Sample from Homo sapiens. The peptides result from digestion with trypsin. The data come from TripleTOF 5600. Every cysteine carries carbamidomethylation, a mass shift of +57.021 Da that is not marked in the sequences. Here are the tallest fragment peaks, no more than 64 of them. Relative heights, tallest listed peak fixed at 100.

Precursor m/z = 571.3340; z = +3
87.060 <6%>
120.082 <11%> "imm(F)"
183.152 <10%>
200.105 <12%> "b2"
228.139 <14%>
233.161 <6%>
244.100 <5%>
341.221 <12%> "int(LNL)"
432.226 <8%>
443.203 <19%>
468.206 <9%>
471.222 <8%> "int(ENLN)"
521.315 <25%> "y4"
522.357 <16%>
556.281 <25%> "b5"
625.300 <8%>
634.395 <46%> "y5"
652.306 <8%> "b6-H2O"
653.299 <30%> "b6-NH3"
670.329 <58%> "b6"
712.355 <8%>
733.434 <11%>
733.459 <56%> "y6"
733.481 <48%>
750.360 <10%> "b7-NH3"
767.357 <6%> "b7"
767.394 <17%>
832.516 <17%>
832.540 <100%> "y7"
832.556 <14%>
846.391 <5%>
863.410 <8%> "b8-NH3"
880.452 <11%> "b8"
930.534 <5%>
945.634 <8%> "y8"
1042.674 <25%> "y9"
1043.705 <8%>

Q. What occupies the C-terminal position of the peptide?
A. Lysine [K].

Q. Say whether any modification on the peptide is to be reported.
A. Modifications to report: none.

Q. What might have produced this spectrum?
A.
1. AQENLNPLVVLNLFK [99%]

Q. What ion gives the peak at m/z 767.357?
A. m/z 767.357 corresponds to b7, i.e. the first 7 residues (AQENLNP), charge 1+.

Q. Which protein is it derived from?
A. DNA-directed RNA polymerase III subunit RPC1 (POLR3A, O14802), residues 214 to 228.

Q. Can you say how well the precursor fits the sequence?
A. Theoretical m/z 571.3296; mass error +7.8 ppm.

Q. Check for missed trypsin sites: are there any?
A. It has none.